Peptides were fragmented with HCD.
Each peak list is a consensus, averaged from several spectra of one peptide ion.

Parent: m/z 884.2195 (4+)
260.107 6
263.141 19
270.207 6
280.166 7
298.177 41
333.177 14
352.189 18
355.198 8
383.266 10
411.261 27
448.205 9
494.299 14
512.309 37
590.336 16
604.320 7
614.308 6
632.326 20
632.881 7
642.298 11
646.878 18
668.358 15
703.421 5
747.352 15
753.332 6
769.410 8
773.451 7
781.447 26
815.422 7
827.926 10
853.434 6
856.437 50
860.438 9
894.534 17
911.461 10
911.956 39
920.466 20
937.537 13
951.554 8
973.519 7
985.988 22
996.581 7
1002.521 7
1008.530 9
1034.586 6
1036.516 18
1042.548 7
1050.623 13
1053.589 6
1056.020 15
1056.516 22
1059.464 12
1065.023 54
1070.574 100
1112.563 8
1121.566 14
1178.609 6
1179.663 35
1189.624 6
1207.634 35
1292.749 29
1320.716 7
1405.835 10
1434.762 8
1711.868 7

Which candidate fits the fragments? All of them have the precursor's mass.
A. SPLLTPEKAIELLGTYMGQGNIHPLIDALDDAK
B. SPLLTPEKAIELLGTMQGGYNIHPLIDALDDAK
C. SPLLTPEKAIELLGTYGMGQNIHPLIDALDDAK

SPLLTPEKAIELLGTMQGGYNIHPLIDALDDAK, choice B. The b and y ion matches total 26 for A, 30 for B and 26 for C.

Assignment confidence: very strong, 99%
Ions assigned: {"260.107": "internal MQ", "280.166": "b3-H2O", "298.177": "b3", "333.177": "y3", "355.198": "internal PEK", "383.266": "a4", "411.261": "b4", "448.205": "y4", "494.299": "b5-H2O", "512.309": "b5", "590.336": "b11^2", "604.320": "y11^2", "632.326": "y6", "646.878": "b12^2", "668.358": "internal PEKAIE", "703.421": "b13^2", "747.352": "y7", "773.451": "b15-H2O^2", "827.926": "y15^2", "856.437": "y16^2", "860.438": "y8", "911.461": "y17-H2O^2", "911.956": "y17-NH3^2", "920.466": "y17^2", "937.537": "b9", "973.519": "y9", "985.988": "y18^2", "1036.516": "y19^2", "1050.623": "b10", "1056.020": "y20-H2O^2", "1056.516": "y20-NH3^2", "1065.023": "y20^2", "1070.574": "y10", "1112.563": "y21-H2O^2", "1121.566": "y21^2", "1179.663": "b11", "1189.624": "y11-H2O", "1207.634": "y11", "1292.749": "b12", "1320.716": "y12", "1405.835": "b13", "1434.762": "y13", "1711.868": "y16"}